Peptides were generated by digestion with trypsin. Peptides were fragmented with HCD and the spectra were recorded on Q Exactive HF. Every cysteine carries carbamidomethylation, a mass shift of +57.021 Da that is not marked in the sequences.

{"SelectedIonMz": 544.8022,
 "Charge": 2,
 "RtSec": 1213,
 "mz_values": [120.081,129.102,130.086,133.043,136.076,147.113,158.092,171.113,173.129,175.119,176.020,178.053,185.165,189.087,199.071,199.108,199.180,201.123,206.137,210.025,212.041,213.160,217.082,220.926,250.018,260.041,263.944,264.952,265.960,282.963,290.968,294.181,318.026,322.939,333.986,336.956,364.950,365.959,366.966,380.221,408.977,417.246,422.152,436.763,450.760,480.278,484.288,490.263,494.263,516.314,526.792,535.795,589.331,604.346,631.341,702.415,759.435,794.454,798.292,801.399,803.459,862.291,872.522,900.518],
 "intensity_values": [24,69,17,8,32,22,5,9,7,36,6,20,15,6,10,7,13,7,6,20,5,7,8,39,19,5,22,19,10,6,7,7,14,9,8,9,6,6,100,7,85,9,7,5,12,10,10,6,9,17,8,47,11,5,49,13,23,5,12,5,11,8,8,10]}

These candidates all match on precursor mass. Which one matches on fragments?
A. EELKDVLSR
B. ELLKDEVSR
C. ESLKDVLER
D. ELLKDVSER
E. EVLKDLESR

Answer C: ESLKDVLER.

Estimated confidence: secure, 99%
Peak identities:
y1: 175.119
y3: 417.246
y4: 516.314
y5: 631.341
y6: 759.435
y6^2+: 380.221
y7: 872.522
y7^2+: 436.763
y8^2+: 480.278
b2: 217.082
y1-17: 158.092
b2-18: 199.071
a2: 189.087
precursor-18^2+: 535.795